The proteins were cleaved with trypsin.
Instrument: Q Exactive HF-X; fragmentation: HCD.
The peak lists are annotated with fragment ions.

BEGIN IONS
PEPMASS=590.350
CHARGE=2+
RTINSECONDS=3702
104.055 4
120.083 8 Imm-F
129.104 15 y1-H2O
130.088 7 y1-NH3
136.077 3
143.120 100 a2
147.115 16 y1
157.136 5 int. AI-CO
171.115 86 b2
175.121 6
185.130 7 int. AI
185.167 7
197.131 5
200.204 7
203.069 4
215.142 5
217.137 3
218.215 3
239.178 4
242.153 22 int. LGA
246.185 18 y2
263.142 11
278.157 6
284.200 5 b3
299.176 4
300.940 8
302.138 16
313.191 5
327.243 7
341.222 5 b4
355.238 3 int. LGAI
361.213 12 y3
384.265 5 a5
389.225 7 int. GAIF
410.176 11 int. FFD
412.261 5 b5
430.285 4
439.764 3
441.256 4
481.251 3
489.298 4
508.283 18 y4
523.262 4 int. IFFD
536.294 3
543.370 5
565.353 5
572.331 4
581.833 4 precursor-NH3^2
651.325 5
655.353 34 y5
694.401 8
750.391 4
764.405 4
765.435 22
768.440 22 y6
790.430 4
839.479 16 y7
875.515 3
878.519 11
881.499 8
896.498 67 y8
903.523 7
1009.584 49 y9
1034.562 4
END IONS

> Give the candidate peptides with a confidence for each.
AVLGAIFFDVK [high]